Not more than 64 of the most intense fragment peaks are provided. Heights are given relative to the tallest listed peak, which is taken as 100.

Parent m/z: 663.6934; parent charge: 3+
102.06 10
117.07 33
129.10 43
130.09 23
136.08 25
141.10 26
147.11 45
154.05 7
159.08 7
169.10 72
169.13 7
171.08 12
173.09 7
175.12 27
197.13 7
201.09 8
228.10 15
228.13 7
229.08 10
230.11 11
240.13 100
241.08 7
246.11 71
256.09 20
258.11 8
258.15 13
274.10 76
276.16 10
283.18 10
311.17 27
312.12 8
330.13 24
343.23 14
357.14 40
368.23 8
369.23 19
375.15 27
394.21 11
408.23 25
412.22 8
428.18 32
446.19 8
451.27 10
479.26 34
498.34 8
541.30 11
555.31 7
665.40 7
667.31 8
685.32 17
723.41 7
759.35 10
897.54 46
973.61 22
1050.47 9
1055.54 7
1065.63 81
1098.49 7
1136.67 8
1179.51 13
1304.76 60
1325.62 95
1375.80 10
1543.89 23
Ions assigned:
| m/z | ion |
|---|---|
| 147.11 | y1 |
| 343.23 | y3 |
| 897.54 | y8 |
| 1065.63 | y10 |
| 1136.67 | y11 |
| 1304.76 | y13 |
| 1375.80 | y14 |
| 1543.89 | y16 |
| 274.10 | b2 |
| 375.15 | b3 |
| 446.19 | b4 |
| 685.32 | b7 |
| 129.10 | y1-18 |
| 130.09 | y1-17 |
| 256.09 | b2-18 |
| 357.14 | b3-18 |
| 428.18 | b4-18 |
| 667.31 | b7-18 |
| 117.07 | a1 |
| 246.11 | a2 |
| 141.10 | AP-28 internal |
| 169.10 | AP internal |
| 169.13 | PV-28 internal |
| 173.09 | TA internal |
| 197.13 | PV internal |
| 240.13 | APA internal |
| 258.15 | EK internal |
| 311.17 | APAA internal |
| 408.23 | PAAPA internal |
| 479.26 | PAAPAA internal |
| 555.31 | PVEKT internal |
| 102.06 | Imm-E |
Suggested sequence: [Carbamidomethyl]-SETAPAAPAAPAPVEKTPVK
Confidence: tentative
Alternatives: SE[Carbamidomethyl]TAPAAPAAPAPVEKTPVK, speculative
Too few site-determining ions to place the modification firmly.

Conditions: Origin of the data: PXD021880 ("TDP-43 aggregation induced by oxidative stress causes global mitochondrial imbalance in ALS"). Taxon: Mus musculus. Protein digestion was performed with trypsin. Note that the instrument was Q Exactive HF. Fragment peaks have been charge-reduced to 1+ wherever their charge could be determined.